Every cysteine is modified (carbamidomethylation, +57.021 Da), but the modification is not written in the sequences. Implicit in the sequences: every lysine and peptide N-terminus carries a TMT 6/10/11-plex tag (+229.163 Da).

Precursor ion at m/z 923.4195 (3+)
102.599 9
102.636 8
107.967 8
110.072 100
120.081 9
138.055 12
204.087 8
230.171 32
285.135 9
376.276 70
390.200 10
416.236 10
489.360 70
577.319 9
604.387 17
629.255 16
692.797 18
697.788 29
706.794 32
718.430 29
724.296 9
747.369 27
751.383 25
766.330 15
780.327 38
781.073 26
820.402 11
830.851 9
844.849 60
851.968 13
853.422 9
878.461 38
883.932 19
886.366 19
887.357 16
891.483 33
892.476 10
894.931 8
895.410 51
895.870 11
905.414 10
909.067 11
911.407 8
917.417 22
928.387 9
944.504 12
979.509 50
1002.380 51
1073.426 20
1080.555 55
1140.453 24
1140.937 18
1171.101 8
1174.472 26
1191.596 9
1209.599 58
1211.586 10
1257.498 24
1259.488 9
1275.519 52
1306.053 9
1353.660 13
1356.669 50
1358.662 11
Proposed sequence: CSCSYDATTHFETTCNDIK
Probability correct: 99%
Alternative assignments: none found
Mods: only the fixed ones
Error: +2.6 ppm
Share of listed intensity explained: 71%
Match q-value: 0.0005
From protein: Rab GDP dissociation inhibitor alpha (Gdi1, P50398)
Protein positions: 400-418
Organism: Rattus norvegicus
Observed mass: 2767.237 Da
Cleavage: one end was not made by the enzyme
Fragment assignments:
102.599 9 ?
102.636 8 ?
107.967 8 ?
110.072 100 immonium H
120.081 9 immonium F
138.055 12 ?
204.087 8 ?
230.171 32 tag ion
285.135 9 int HF
376.276 70 y1+
390.200 10 b1+
416.236 10 ?
489.360 70 y2+
577.319 9 ?
604.387 17 y3+
629.255 16 ?
692.797 18 ?
697.788 29 b10-H2O++
706.794 32 b10++
718.430 29 y4+
724.296 9 b4+
747.369 27 y10++
751.383 25 ?
766.330 15 ?
780.327 38 b11++
781.073 26 ?
820.402 11 ?
830.851 9 ?
844.849 60 b12++
851.968 13 ?
853.422 9 ?
878.461 38 y5+
883.932 19 y13++
886.366 19 b13-H2O++
887.357 16 b5+
891.483 33 ?
892.476 10 ?
894.931 8 ?
895.410 51 ?
895.870 11 ?
905.414 10 ?
909.067 11 ?
911.407 8 ?
917.417 22 p-H2O+++
928.387 9 ?
944.504 12 ?
979.509 50 y6+
1002.380 51 b6+
1073.426 20 b7+
1080.555 55 y7+
1140.453 24 b17++
1140.937 18 ?
1171.101 8 ?
1174.472 26 b8+
1191.596 9 y8-H2O+
1209.599 58 y8+
1211.586 10 ?
1257.498 24 b9-H2O+
1259.488 9 ?
1275.519 52 b9+
1306.053 9 ?
1353.660 13 ?
1356.669 50 y9+
1358.662 11 ?

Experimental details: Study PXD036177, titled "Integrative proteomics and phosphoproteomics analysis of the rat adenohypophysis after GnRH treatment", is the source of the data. Species sampled: Rattus norvegicus. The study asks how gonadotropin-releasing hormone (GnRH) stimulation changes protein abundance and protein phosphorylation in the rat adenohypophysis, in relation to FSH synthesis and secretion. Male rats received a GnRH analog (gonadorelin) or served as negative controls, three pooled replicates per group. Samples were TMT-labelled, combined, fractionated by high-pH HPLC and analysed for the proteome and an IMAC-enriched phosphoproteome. Experimental condition: material: adenohypophysis; multiplexed conditions: negative control and GnRH (gonadorelin) treated. Digestion protease: trypsin. Peptides were fragmented with HCD and the spectra were recorded on Q Exactive HF.